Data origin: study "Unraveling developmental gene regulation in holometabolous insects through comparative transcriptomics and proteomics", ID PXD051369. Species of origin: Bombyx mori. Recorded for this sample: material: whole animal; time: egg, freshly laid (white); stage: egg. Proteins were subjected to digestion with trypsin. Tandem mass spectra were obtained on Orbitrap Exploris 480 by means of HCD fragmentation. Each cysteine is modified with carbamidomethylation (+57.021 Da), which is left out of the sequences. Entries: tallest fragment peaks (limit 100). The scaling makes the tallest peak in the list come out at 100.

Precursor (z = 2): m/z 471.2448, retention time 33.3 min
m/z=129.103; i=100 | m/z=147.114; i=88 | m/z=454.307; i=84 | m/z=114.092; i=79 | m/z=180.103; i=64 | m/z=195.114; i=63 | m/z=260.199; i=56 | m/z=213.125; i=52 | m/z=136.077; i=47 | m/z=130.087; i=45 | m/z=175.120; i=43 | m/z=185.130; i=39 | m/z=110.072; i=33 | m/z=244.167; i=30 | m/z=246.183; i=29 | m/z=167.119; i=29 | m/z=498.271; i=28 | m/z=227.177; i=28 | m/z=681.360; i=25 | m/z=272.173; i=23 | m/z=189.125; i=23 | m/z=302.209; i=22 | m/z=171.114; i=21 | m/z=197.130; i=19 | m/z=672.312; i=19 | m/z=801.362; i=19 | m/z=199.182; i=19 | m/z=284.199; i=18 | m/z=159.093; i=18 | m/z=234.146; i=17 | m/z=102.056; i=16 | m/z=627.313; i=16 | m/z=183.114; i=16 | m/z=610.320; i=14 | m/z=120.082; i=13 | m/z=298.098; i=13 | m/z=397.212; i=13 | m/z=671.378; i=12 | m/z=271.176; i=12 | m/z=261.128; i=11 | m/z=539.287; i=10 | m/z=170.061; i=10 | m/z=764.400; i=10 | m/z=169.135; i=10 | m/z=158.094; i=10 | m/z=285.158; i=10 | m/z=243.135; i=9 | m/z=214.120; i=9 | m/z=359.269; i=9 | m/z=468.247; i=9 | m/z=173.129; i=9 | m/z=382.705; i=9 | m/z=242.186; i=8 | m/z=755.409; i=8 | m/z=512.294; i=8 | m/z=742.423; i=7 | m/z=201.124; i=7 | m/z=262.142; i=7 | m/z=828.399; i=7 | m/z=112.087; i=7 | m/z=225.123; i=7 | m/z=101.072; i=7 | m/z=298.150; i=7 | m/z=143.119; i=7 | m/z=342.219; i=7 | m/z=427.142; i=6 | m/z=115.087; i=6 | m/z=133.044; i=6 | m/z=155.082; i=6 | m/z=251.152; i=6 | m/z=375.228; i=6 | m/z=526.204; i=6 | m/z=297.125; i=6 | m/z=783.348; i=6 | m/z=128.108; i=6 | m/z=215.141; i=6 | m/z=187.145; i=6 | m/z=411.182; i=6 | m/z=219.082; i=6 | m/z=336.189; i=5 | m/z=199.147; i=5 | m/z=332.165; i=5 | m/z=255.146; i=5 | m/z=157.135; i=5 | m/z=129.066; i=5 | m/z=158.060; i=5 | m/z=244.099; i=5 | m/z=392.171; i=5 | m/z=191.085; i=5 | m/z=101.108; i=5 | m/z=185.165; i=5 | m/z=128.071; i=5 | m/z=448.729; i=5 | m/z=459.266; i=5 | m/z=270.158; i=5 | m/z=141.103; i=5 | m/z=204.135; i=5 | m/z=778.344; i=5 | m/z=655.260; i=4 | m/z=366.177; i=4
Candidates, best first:
1. IM[+15.9949]AAAAYSK - 99%
Modifications: oxidation on M2
Matched intensity: 25%
Backbone bonds with an ion: 8 of 8
Source protein: Inositol polyphosphate 1-phosphatase (101745603, A0A8R2AFX3)
Position in protein: 112-120
Taxon: Bombyx mori
Fragment ions: 129.103 (y(1)-H2O+), 147.114 (y(1)+), 136.077 (Y immonium), 130.087 (y(1)-NH3+), 681.360 (y(7)+), 197.130 (b(2)-CH4SO+), 234.146 (y(2)+), 610.320 (y(6)+), 397.212 (y(3)+), 261.128 (b(2)+), 539.287 (y(5)+), 764.400 (y(8)-CH4SO+), 468.247 (y(4)+), 828.399 (y(8)+), 332.165 (b(3)+), 101.108 (K immonium)